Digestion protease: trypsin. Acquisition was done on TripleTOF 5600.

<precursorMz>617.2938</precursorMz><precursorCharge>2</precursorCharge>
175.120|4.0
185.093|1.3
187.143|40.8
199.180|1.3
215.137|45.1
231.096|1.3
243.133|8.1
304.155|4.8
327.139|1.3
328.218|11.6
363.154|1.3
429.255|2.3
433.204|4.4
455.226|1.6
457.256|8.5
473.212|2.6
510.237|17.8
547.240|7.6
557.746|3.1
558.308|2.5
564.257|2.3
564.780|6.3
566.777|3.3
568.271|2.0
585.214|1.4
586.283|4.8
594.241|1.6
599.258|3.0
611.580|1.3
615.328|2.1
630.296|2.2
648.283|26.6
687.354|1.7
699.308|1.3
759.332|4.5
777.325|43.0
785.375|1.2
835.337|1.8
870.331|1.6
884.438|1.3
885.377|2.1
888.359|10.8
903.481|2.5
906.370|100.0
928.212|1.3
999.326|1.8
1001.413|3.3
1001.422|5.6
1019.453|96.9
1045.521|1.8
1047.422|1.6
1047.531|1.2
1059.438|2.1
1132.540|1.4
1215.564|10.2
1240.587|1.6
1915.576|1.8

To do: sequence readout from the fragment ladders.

In neutral form, the 2+ precursor at m/z 617.2938 has a mass of 1232.573 Da.

For the y series, read from the C-terminus and start from water plus a proton (19.018):
y1 175.120: +156.102 = R
y2 304.155: +129.035 = E
y3 433.204: +129.049 = E
y4 547.240: +114.036 = N
y5 648.283: +101.043 = T
y6 777.325: +129.042 = E
y7 906.370: +129.045 = E
y8 1019.453: +113.083 = L/I
y9 1132.540: +113.087 = L/I
Step from the last y ion to MH+: 101.04 = T

We read the b series from the N-terminus, starting from a proton (1.007):
b2 215.137: +214.130 = maybe L/I + T; order not shown
b3 328.218: +113.081 = L/I
b4 457.256: +129.038 = E
b5 586.283: +129.027 = E

matched_peptide = TLIEETNEER; calculated_mass = 1232.588 Da. Caveat: nothing in these steps tells L from I.

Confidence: 99%
Assigned peaks: 175.120 is y1 | 187.143 is a2 | 215.137 is b2 | 231.096 is ET internal | 243.133 is IE internal | 304.155 is y2 | 328.218 is b3 | 433.204 is y3 | 457.256 is b4 | 473.212 is IEET internal | 510.237 is y8²⁺ | 547.240 is y4 | 557.746 is y9-H2O²⁺ | 558.308 is a5 | 566.777 is y9²⁺ | 568.271 is b5-H2O | 586.283 is b5 | 630.296 is y5-H2O | 648.283 is y5 | 687.354 is b6 | 759.332 is y6-H2O | 777.325 is y6 | 888.359 is y7-H2O | 906.370 is y7 | 1001.422 is y8-H2O | 1019.453 is y8 | 1059.438 is b9 | 1132.540 is y9